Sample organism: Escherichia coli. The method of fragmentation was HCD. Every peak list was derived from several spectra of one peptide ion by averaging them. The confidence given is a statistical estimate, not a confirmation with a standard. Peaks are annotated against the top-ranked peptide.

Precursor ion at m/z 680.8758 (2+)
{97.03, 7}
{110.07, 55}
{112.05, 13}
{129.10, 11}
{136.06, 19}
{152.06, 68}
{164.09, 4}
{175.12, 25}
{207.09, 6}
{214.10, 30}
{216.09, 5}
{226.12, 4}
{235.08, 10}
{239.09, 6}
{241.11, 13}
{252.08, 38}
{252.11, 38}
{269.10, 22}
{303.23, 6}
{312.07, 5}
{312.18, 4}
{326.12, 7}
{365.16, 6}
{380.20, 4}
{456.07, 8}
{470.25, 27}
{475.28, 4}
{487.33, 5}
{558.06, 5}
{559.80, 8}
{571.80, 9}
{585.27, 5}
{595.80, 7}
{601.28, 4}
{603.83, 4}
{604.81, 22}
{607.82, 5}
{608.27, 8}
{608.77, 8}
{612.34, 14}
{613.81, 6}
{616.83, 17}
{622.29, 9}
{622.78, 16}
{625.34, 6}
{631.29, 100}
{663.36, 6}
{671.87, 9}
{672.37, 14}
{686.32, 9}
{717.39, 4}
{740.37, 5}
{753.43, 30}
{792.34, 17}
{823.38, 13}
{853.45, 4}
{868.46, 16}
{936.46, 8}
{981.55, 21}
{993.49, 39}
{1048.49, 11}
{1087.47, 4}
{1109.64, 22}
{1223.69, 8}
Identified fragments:
y4 487.33
y6 753.43
y7 868.46
y8 981.55
y9 1109.64
y10 1223.69
y10²⁺ 612.34
b2 252.11
b3 380.20
b10²⁺ 607.82
y1-H2O 129.10
y10-NH3²⁺ 603.83
b2-NH3 235.08
b4-H2O 475.28
prec-H2O²⁺ 671.87
prec-NH3²⁺ 672.37
imm. H 110.07
Proposed sequence: HNKLDHEIARK (prob. 99%)
Formula: C58H97N21O17; Calculated monoisotopic mass: 1359.7371 Da; Intensity explained: 28%; Order not fixed by the main ion series: H6-E7, I8-R10